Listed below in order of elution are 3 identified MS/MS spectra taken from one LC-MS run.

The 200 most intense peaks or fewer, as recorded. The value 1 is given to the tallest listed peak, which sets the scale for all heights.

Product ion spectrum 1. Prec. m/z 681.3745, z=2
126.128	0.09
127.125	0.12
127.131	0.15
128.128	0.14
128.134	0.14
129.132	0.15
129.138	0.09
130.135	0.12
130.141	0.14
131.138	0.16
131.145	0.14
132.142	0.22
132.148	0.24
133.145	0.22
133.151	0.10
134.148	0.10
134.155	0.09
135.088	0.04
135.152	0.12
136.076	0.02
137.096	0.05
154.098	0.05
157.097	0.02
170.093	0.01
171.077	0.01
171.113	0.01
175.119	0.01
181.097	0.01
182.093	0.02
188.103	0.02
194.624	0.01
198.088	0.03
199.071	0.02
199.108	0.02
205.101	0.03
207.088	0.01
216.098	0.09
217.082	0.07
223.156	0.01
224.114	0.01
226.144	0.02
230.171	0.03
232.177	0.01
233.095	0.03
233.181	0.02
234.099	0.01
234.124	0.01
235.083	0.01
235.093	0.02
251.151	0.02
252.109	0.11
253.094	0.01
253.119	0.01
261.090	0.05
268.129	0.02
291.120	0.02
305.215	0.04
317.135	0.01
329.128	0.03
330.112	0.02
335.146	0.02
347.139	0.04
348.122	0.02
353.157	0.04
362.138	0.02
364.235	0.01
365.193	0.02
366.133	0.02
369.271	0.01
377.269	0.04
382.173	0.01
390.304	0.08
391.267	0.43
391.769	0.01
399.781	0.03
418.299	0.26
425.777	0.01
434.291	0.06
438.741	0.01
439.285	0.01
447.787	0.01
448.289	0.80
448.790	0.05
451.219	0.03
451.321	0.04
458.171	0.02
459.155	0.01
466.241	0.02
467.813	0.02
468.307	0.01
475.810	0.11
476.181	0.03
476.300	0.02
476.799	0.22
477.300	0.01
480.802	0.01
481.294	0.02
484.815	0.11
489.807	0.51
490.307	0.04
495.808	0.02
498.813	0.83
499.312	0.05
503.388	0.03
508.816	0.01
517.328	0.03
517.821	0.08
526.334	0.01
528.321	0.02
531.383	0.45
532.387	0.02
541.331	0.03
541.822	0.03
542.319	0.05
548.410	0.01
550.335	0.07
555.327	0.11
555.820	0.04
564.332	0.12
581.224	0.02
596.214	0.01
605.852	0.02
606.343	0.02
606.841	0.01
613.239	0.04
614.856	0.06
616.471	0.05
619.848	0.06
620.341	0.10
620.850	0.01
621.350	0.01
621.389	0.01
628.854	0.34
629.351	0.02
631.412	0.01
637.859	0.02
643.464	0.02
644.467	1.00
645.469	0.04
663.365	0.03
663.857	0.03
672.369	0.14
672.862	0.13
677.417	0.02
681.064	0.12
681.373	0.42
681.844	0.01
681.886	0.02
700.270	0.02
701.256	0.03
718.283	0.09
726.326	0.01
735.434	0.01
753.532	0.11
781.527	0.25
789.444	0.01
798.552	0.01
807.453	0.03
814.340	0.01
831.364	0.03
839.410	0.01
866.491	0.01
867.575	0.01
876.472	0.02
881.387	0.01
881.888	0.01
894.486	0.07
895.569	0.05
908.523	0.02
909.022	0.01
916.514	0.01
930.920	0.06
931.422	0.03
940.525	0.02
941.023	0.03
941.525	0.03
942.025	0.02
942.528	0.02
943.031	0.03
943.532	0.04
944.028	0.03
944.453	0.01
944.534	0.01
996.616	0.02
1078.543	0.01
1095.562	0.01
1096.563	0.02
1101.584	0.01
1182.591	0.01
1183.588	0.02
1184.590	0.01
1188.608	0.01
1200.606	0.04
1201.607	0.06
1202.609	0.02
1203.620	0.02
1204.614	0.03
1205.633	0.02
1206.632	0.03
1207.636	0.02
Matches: {"(tmtpro)-IILHNTMES": "99%"}
Mass error: -0.1 ppm
Matched intensity: 77%
Fragment assignments: 126.128 is tag reporter, 127.125 is tag reporter, 127.131 is tag reporter, 128.128 is tag reporter, 128.134 is tag reporter, 129.132 is tag reporter, 129.138 is tag reporter, 130.135 is tag reporter, 130.141 is tag reporter, 131.138 is tag reporter, 131.145 is tag reporter, 132.142 is tag reporter, 132.148 is tag reporter, 133.145 is tag reporter, 133.151 is tag reporter, 134.148 is tag reporter, 134.155 is tag reporter, 135.152 is tag reporter, 188.103 is internal NT-28, 198.088 is internal NT-18, 205.101 is internal TM-28, 216.098 is internal NT, 217.082 is y2-18, 223.156 is internal LH-28, 224.114 is internal HN-28, 233.095 is internal TM, 234.099 is internal TM 13C, 235.093 is y2, 251.151 is internal LH, 252.109 is internal HN, 261.090 is internal ME, 305.215 is whole tag, 329.128 is internal NTM-18, 335.146 is internal HNT-18, 347.139 is internal NTM, 348.122 is y3-18, 353.157 is internal HNT, 362.138 is internal TME, 364.235 is internal ILH, 365.193 is internal LHN, 366.133 is y3, 390.304 is a1, 391.267 is b4^2, 391.769 is b4^2 13C, 418.299 is b1, 439.285 is b5-18^2, 448.289 is b5^2, 448.790 is b5^2 13C, 466.241 is internal LHNT, 476.181 is internal NTME, 489.807 is b6-18^2, 490.307 is b6-18^2 13C, 498.813 is b6^2, 499.312 is b6^2 13C, 503.388 is a2, 531.383 is b2, 532.387 is b2 13C, 555.327 is b7-18^2, 555.820 is b7-17^2, 564.332 is b7^2, 581.224 is y5, 616.471 is a3, 619.848 is b8-18^2, 620.341 is b8-17^2, 628.854 is b8^2, 629.351 is b8^2 13C, 644.467 is b3, 645.469 is b3 13C, 672.369 is parent-18^2, 672.862 is parent-17^2, 681.373 is parent^2, 700.270 is y6-18, 701.256 is y6-17, 718.283 is y6, 753.532 is a4, 781.527 is b4, 814.340 is y7-17, 831.364 is y7, 867.575 is a5, 895.569 is b5, 944.453 is y8, 996.616 is b6

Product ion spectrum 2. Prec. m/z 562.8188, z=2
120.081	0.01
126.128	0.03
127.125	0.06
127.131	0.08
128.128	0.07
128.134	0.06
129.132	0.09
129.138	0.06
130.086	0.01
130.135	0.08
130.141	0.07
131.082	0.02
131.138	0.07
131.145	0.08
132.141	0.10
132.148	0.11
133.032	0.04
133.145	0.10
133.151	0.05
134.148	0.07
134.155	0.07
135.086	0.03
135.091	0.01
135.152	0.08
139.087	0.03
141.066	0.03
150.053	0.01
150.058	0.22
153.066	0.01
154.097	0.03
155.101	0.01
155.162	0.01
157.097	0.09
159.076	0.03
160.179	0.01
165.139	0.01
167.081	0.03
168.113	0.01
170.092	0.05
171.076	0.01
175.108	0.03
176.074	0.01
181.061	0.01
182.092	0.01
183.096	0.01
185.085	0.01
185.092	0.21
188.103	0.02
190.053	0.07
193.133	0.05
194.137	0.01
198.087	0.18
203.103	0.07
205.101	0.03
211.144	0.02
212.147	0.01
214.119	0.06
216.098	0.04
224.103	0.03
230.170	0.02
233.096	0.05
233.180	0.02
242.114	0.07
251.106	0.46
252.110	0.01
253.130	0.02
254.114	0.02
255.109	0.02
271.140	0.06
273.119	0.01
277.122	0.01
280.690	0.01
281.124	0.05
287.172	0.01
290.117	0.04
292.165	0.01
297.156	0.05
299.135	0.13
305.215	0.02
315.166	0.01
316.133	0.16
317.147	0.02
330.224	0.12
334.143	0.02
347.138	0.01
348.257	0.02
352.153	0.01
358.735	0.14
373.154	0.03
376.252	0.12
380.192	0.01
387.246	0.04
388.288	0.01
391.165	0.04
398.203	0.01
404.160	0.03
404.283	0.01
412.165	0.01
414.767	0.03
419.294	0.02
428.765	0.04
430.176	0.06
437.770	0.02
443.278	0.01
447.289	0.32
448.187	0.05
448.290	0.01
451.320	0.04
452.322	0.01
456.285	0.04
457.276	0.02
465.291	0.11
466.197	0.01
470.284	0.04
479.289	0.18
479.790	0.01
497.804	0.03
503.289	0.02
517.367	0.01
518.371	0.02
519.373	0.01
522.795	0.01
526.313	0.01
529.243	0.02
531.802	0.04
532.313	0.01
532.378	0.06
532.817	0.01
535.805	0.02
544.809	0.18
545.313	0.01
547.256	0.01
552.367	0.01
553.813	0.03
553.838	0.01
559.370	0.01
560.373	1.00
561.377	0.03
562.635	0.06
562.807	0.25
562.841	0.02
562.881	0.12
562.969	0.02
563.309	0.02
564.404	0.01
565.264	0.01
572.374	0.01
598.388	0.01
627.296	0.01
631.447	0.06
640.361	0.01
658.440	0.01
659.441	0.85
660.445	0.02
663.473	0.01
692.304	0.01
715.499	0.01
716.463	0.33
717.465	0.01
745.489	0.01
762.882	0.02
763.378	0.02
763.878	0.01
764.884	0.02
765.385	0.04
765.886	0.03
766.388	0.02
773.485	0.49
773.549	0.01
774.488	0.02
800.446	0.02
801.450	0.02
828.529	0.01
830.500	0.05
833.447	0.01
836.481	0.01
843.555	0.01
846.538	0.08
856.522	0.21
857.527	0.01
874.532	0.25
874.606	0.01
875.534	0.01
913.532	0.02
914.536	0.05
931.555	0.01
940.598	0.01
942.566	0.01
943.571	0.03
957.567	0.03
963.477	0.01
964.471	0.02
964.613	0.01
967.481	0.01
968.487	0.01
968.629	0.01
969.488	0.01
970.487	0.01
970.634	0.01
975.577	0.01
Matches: {"(tmtpro)-AALVGGTTM": "99%"}
Mass error: -0.1 ppm
Matched intensity: 65%
Fragment assignments: 126.128 is tag reporter, 127.125 is tag reporter, 127.131 is tag reporter, 128.128 is tag reporter, 128.134 is tag reporter, 129.132 is tag reporter, 129.138 is tag reporter, 130.135 is tag reporter, 130.141 is tag reporter, 131.082 is internal GT-28, 131.138 is tag reporter, 131.145 is tag reporter, 132.141 is tag reporter, 132.148 is tag reporter, 133.145 is tag reporter, 133.151 is tag reporter, 134.148 is tag reporter, 134.155 is tag reporter, 135.152 is tag reporter, 141.066 is internal GT-18, 150.058 is y1, 157.097 is internal VG, 159.076 is internal GT, 175.108 is internal TT-28, 185.092 is internal TT-18, 198.087 is internal GGT-18, 203.103 is internal TT, 214.119 is internal VGG, 216.098 is internal GGT, 233.096 is y2-18, 251.106 is y2, 252.110 is y2 13C, 305.215 is whole tag, 315.166 is internal VGGT, 317.147 is internal GGTT, 334.143 is y3-18, 348.257 is a1, 352.153 is y3, 376.252 is b1, 391.165 is y4-18, 419.294 is a2, 447.289 is b2, 448.187 is y5-18, 448.290 is b2 13C, 466.197 is y5, 532.378 is a3, 547.256 is y6-18, 553.813 is parent-18^2, 560.373 is b3, 561.377 is b3 13C, 565.264 is y6, 631.447 is a4, 659.441 is b4, 660.445 is b4 13C, 716.463 is b5, 717.465 is b5 13C, 745.489 is a6, 773.485 is b6, 774.488 is b6 13C, 846.538 is a7, 856.522 is b7-18, 857.527 is b7-18 13C, 874.532 is b7, 875.534 is b7 13C, 957.567 is b8-18, 975.577 is b8

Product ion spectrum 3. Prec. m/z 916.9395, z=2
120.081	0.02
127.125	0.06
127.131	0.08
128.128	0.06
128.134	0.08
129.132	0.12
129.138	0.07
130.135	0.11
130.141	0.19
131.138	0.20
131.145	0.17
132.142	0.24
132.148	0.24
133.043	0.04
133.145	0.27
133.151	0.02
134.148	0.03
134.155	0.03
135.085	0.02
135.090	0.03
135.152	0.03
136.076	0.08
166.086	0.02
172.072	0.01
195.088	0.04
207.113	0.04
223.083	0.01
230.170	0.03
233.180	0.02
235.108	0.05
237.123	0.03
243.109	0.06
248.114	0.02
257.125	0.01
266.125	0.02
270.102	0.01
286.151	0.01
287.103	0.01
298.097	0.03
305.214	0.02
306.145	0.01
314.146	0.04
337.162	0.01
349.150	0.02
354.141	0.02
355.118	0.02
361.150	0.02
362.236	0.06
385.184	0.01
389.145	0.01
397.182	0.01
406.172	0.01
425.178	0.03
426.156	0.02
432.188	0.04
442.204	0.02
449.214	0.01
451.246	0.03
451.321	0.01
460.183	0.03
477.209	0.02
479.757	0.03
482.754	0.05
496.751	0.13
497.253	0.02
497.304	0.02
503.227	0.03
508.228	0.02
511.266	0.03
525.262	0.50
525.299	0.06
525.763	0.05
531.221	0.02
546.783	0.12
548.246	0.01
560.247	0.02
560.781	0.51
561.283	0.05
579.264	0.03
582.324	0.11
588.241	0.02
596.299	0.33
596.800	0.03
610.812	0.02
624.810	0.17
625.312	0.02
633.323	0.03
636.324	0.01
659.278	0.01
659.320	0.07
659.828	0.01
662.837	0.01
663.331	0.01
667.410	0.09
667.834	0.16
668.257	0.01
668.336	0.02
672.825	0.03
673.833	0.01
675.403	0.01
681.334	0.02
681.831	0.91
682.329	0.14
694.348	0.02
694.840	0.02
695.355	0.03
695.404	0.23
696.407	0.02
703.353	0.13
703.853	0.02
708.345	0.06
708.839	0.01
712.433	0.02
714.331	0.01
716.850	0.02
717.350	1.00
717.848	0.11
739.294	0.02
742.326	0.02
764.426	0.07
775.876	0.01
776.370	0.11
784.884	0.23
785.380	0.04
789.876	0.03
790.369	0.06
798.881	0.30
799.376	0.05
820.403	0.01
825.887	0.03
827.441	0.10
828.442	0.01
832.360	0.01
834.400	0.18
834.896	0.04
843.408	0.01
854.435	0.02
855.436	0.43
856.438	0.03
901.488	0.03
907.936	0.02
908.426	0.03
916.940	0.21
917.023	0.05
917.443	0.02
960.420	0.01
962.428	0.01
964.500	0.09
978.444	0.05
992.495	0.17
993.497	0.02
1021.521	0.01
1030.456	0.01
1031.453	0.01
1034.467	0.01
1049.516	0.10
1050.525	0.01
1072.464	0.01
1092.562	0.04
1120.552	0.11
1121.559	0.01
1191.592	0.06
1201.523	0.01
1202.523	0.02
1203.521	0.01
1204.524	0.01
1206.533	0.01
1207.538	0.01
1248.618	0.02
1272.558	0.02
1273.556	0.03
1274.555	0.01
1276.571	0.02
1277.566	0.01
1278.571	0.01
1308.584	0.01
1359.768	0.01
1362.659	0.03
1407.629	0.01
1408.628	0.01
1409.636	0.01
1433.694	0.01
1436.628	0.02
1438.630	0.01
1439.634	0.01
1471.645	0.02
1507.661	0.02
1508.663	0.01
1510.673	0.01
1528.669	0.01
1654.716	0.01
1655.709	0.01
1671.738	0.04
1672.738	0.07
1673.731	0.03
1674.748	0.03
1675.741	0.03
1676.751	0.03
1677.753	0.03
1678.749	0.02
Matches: {"(tmtpro)-GYGLC(cam)HGAAGNAYAF": "99%"}
Mass error: +0.4 ppm
Matched intensity: 76%
Fragment assignments: 120.081 is immonium F, 127.125 is tag reporter, 127.131 is tag reporter, 128.128 is tag reporter, 128.134 is tag reporter, 129.132 is tag reporter, 129.138 is tag reporter, 130.135 is tag reporter, 130.141 is tag reporter, 131.138 is tag reporter, 131.145 is tag reporter, 132.142 is tag reporter, 132.148 is tag reporter, 133.043 is immonium C(cam), 133.145 is tag reporter, 133.151 is tag reporter, 134.148 is tag reporter, 134.155 is tag reporter, 135.152 is tag reporter, 136.076 is immonium Y, 166.086 is y1, 172.072 is internal GN, 195.088 is internal HG, 207.113 is internal AY-28, 235.108 is internal AY, 237.123 is y2, 243.109 is internal AGN, 257.125 is internal GAAG, 266.125 is internal HGA, 270.102 is internal C(cam)H-28, 298.097 is internal C(cam)H, 305.214 is whole tag, 306.145 is internal AYA, 314.146 is internal AAGN, 337.162 is internal HGAA, 349.150 is internal NAY, 355.118 is internal C(cam)HG, 362.236 is b1, 406.172 is internal GNAY, 426.156 is internal C(cam)HGA, 497.304 is a2, 525.262 is b7^2, 525.299 is b2, 525.763 is b7^2 13C, 560.781 is b8^2, 561.283 is b8^2 13C, 582.324 is b3, 596.299 is b9^2, 596.800 is b9^2 13C, 624.810 is b10^2, 625.312 is b10^2 13C, 667.410 is a4, 672.825 is b11-18^2, 681.831 is b11^2, 682.329 is b11^2 13C, 695.404 is b4, 696.407 is b4 13C, 708.345 is b12-18^2, 717.350 is b12^2, 717.848 is b12^2 13C, 789.876 is b13-18^2, 790.369 is b13-17^2, 798.881 is b13^2, 825.887 is b14-17^2, 827.441 is a5, 828.442 is a5 13C, 834.400 is b14^2, 834.896 is b14^2 13C, 855.436 is b5, 856.438 is b5 13C, 907.936 is parent-18^2, 908.426 is parent-17^2, 916.940 is parent^2, 917.443 is parent^2 13C, 964.500 is a6, 978.444 is y10, 992.495 is b6, 993.497 is b6 13C, 1021.521 is a7, 1049.516 is b7, 1050.525 is b7 13C, 1092.562 is a8, 1120.552 is b8, 1121.559 is b8 13C, 1191.592 is b9, 1248.618 is b10, 1308.584 is y13, 1362.659 is b11, 1433.694 is b12, 1471.645 is y14

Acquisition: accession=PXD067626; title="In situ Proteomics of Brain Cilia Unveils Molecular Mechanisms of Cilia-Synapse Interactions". Biological source: Mus musculus. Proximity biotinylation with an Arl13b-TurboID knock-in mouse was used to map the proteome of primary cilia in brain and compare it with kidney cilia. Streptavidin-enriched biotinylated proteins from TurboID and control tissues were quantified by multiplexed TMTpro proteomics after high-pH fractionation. Sample details: extract: streptavidin-enriched biotinylated proteins; fraction: fraction 6. enzyme=trypsin. Fragmentation was carried out by HCD.